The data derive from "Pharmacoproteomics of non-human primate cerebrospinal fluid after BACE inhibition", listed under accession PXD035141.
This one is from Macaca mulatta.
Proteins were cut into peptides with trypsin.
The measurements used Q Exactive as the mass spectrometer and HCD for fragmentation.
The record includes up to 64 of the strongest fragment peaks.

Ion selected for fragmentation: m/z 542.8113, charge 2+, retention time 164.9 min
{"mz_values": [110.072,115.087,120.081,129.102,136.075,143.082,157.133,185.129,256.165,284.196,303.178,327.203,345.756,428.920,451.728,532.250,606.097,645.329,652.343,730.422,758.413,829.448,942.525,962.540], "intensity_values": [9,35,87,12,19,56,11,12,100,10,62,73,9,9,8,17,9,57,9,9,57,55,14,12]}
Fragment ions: 256.165 is b2, 327.203 is b3, 303.178 is y2, 645.329 is y5, 758.413 is y6, 143.082 is b1, 829.448 is y7, 115.087 is a1, 532.250 is y4, 942.525 is y8, 185.129 is internal-IA, 157.133 is internal-IA-CO
Proposed sequence: [+43.0058]-VIALINDQR
Probability correct: 0.90
Lower-ranked matches: -
Modified residues: carbamylation on the N-terminus
Elemental formula: C46H81N15O15
Calculated mass: 1083.6037 Da
Share of listed intensity explained: 73%
Precursor neutral mass: 1083.608 Da
Residues whose order the peaks leave open: N6-D7, Q8-R9